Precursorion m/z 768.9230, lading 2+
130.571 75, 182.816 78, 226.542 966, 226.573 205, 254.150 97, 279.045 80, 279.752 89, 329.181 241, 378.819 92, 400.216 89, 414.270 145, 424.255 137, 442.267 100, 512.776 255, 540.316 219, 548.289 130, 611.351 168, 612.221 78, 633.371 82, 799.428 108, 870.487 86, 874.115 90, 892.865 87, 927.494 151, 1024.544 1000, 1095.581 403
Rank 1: ASLGIAPGASTAPAAGPK
Assignment confidence: 0.90
Modifications: none
Error: +0.4 ppm
Intensity explained: 62%
Bonds covered: 7 of 17
Measured neutral mass: 1535.831 Da
Order not fixed by the main ion series: A1-G4, G8-A9, S10-T11, P13-K18
Peaks accounted for: y_6+ = 540.316, y_7+ = 611.351, y_9+ = 799.428, y_9++ = 400.216, y_11+ = 927.494, y_12+ = 1024.544, y_12++ = 512.776, y_13+ = 1095.581, y_13++ = 548.289, b_4+ = 329.181, b_5+ = 442.267, b_3-H2O+ = 254.150, b_5-H2O+ = 424.255, a_5+ = 414.270

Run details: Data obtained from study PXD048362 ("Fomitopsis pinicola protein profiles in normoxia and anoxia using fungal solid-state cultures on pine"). The sample originates from Fomitopsis pinicola. Proteolytic enzyme: trypsin. The mass spectrometer was Orbitrap Exploris 480.